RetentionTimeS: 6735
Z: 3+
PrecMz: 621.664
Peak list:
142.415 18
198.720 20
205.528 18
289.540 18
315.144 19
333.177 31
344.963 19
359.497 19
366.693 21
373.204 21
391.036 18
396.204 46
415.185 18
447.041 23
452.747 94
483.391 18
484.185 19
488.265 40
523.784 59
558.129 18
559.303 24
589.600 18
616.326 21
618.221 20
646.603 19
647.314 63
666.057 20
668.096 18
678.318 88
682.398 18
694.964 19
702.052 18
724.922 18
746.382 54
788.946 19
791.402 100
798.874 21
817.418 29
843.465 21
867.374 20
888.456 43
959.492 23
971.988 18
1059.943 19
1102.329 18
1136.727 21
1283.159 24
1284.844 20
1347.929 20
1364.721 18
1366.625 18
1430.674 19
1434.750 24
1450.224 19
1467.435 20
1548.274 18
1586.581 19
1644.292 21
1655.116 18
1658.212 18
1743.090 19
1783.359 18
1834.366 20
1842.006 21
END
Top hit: HAVPSADILAAAVGAWADK (very likely, 90%)
Monoisotopic mass: 1861.9686 Da; Explained intensity: 42%; Bond coverage: 8 of 18; Source protein: Uncharacterized protein (CHLRE_09g396438v5, A0A2K3DEL6); Protein positions: 1001-1019; Species: Chlamydomonas reinhardtii; Neutral mass: 1861.970 Da; Stretches of unproven order: H1-D7, G14-W16, A17-K19
Labelled peaks: 333.177 is y3, 647.314 is y6, 746.382 is y7, 817.418 is y8, 888.456 is y9, 959.492 is y10, 678.318 is b7, 791.402 is b8, 396.204 is b8++, 452.747 is b9++, 488.265 is b10++, 523.784 is b11++, 559.303 is b12++, 315.144 is internal GAW

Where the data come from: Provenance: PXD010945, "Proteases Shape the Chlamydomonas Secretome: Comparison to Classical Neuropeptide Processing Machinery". The sample was taken from Chlamydomonas reinhardtii. Experimental condition: material: soluble secretome of mating gametes; extract: SDS-PAGE gel slice, tryptic digest. Protease: trypsin. Which instrument? Orbitrap Fusion.